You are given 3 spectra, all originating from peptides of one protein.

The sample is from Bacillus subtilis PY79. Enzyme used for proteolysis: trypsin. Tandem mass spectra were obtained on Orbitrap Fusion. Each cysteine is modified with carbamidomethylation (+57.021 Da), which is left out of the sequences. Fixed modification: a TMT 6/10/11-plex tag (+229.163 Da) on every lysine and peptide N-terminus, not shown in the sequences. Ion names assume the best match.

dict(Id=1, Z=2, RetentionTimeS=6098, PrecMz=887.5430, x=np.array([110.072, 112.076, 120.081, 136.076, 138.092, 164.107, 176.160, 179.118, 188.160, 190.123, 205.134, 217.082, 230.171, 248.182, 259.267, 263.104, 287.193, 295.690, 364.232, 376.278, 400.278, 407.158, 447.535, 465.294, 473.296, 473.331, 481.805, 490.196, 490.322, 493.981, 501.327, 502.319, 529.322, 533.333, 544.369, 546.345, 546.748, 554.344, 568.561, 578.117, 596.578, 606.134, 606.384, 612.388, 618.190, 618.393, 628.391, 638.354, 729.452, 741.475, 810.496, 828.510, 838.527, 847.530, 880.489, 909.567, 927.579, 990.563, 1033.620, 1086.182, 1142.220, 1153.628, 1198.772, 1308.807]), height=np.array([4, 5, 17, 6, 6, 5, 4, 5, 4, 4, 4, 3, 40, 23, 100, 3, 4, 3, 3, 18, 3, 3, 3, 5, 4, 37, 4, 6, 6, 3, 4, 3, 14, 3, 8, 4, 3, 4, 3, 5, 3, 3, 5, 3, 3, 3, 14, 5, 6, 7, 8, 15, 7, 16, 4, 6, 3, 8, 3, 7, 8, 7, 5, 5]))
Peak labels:
376.278,y1 +K
490.322,y2 +N
847.530,y5 +PFL
287.193,b1 +G
400.278,b2 +L
529.322,b3 +E
628.391,b4 +V
741.475,b5 +L
828.510,b6 +S
927.579,b7 +V
473.296,y2-NH3
465.294,y6-NH3(2+)
810.496,b6-H2O
909.567,b7-H2O
501.327,a3
120.081,imm F
230.171,intact tag
Plausible peptides: {"GLEVLSVPFLNK": 0.99}

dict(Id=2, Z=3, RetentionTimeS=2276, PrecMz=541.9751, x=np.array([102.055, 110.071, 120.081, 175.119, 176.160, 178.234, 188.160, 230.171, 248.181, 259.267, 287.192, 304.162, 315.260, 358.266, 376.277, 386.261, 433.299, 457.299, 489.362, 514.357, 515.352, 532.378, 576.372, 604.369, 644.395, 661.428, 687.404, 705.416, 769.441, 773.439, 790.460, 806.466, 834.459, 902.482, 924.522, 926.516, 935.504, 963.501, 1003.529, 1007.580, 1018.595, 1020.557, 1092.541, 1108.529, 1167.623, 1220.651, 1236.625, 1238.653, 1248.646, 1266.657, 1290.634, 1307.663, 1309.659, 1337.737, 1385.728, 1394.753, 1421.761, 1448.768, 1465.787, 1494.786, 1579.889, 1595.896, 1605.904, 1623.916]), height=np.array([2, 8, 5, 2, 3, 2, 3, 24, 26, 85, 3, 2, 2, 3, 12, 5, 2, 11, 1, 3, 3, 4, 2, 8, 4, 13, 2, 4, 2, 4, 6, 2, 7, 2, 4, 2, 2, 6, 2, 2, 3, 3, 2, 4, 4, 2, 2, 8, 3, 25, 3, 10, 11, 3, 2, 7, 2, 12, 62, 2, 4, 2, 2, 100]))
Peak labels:
376.277,y1 +K
532.378,y2 +R
661.428,y3 +E
790.460,y4 +E
1020.557,y6 +TE
1167.623,y7 +F
1238.653,y8 +A
1337.737,y9 +V
287.192,b1 +G
386.261,b2 +V
457.299,b3 +A
604.369,b4 +F
705.416,b5 +T
834.459,b6 +E
963.501,b7 +E
1092.541,b8 +E
1248.646,b9 +R
515.352,y2-NH3
644.395,y3-NH3
773.439,y4-NH3
902.482,y5-NH3
1003.529,y6-NH3
1220.651,y8-H2O
687.404,b5-H2O
358.266,a2
576.372,a4
806.466,a6
935.504,a7
1623.916,p
102.055,imm E
120.081,imm F
230.171,intact tag
Plausible peptides: {"GVAFTEEERK": 0.99}

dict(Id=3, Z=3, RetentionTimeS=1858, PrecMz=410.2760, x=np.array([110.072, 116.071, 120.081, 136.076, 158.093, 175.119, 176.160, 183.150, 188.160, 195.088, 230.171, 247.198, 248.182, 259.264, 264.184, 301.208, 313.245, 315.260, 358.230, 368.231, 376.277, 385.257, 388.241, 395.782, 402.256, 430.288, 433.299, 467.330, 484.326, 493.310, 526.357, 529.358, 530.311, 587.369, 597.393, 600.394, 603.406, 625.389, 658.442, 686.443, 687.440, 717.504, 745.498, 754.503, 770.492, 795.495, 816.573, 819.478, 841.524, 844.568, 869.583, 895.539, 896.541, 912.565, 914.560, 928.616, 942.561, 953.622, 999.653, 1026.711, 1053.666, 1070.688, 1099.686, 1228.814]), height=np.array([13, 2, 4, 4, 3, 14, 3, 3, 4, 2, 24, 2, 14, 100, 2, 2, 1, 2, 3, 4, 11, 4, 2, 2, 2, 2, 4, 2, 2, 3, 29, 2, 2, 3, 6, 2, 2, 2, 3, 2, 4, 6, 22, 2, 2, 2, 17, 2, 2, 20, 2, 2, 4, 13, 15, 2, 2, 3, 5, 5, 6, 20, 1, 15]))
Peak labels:
175.119,y1 +R
385.257,y3 +PL
484.326,y4 +V
928.616,y6 +SK
301.208,b1 +A
388.241,b2 +S
745.498,b3 +K
844.568,b4 +V
158.093,y1-NH3
368.231,y3-NH3
717.504,a3
816.573,a4
1228.814,p
230.171,intact tag
Plausible peptides: {"ASKVPLR": 0.95}

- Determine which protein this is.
  NAD-dependent malic enzyme 3 (malS, O34389).

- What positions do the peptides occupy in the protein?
  GLEVLSVPFLNK (18-29), GVAFTEEERK (30-39), ASKVPLR (291-297).

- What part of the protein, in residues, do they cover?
  That is 29 of 566 residues, so 5%.